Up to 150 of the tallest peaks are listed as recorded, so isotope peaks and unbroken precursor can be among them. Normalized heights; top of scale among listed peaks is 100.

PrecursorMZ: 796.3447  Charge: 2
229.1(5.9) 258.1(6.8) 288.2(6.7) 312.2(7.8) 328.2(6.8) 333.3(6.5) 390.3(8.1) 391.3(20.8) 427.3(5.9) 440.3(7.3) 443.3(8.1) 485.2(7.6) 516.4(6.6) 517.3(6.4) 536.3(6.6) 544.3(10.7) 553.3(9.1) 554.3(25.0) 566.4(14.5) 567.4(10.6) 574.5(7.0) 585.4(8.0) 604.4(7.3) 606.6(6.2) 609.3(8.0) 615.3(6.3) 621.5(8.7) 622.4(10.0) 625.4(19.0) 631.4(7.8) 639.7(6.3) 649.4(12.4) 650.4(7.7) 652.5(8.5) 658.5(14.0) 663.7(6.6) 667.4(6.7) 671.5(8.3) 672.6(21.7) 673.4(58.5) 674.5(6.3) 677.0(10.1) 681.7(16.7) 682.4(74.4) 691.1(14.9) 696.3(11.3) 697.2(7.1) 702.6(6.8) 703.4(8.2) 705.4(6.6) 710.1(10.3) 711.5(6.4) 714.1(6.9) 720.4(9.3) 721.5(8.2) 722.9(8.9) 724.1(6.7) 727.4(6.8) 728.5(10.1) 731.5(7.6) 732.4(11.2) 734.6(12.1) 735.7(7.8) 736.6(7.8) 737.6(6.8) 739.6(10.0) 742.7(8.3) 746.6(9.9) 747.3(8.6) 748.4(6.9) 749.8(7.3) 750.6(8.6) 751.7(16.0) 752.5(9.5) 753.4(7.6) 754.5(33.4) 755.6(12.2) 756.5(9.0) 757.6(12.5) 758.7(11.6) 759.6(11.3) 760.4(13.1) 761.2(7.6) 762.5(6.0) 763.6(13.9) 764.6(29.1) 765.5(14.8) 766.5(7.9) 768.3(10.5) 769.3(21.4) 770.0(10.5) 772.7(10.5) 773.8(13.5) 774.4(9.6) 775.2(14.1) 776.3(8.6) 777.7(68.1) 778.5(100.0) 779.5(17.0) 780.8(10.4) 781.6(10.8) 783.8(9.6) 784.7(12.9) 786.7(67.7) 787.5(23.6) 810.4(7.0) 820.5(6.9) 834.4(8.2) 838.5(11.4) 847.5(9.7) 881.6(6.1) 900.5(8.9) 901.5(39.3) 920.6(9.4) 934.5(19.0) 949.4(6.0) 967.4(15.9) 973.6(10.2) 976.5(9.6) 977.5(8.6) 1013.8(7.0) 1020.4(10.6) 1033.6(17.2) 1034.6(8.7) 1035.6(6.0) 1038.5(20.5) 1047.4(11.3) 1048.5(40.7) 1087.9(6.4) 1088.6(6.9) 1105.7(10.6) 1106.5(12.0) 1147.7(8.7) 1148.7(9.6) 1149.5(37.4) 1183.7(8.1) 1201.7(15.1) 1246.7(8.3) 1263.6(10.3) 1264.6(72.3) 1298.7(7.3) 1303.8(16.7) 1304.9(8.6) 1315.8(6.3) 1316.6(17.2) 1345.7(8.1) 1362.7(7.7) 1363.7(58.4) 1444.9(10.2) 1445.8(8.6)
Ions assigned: y3 +DQ[+0.9840]K at 391.3, y4 +Y at 554.3, y5 +A at 625.4, y6 +E at 754.5, y7 +M[+15.9949] at 901.5, y8 +F at 1048.5, y9 +T at 1149.5, y10 +D at 1264.6, y11 +V at 1363.7, y11++ at 682.4, b2 +VE at 229.1, b3 +V at 328.2, b4 +D at 443.3, b5 +T at 544.3, b7 +FM[+15.9949] at 838.5, b8 +E at 967.4, b9 +A at 1038.5, b10 +Y at 1201.7, b11 +D at 1316.6, y2-H2O at 258.1, y4-H2O at 536.3, y11-H2O at 1345.7, b6-H2O at 673.4, b7-H2O at 820.5, b8-H2O at 949.4, b10-H2O at 1183.7, b11-H2O at 1298.7, a5 at 516.4, b6-H2O isotope at 674.5, y6 isotope at 755.6
Sequence: VEVDTFM[+15.9949]EAYDQ[+0.9840]K
How sure: 99%
Chemical formula: C69H102N14O27S
Theoretical neutral mass: 1590.6760 Da
Explained intensity: 32%
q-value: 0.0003
Protein's organism: Homo sapiens

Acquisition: The sample analysed here came from Homo sapiens. The sample: strain: HEK293T; material: cells; treatment: bait: MALAT1-targeting guide RNA; method: CARPID proximity labelling, LC-MS/MS. The peptides result from digestion with trypsin. Low-resolution MS/MS; allow 0.5 m/z on fragment masses.